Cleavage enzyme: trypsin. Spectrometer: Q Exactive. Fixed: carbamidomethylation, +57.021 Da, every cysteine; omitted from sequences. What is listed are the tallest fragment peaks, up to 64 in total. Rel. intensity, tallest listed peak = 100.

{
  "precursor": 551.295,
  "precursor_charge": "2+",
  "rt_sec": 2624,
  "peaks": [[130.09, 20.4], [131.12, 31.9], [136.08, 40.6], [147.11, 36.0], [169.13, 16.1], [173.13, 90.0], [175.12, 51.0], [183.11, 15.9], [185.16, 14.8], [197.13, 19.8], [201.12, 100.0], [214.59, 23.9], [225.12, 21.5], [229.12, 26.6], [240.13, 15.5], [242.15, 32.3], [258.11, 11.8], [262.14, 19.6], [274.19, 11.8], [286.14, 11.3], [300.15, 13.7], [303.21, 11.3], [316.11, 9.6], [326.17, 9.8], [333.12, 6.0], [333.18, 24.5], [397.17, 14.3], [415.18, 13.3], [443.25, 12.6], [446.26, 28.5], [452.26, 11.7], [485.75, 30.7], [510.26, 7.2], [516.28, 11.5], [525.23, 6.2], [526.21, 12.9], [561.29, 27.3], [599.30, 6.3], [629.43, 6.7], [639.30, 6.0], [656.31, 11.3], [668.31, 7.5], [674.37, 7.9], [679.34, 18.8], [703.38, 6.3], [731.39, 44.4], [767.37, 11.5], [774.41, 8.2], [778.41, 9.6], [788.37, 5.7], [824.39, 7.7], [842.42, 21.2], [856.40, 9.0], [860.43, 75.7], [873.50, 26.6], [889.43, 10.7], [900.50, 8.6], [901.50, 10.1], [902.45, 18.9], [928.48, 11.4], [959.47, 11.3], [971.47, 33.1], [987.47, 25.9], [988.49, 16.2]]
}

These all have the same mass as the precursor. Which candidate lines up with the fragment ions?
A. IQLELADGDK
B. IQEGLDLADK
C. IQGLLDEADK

B

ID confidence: 99%
Fragment ions: y1 = 147.11, y2 = 262.14, y3 = 333.18, y4 = 446.26, y5 = 561.29, y6 = 674.37, y7 = 731.39, y8 = 860.43, y9 = 988.49, b2 = 242.15, y1-NH3 = 130.09, y8-H2O = 842.42, y9-NH3 = 971.47, y9-H2O++ = 485.75, b2-NH3 = 225.12, b6-NH3 = 639.30, int(GLD) = 286.14, int(EGL) = 300.15, int(EGLD) = 415.18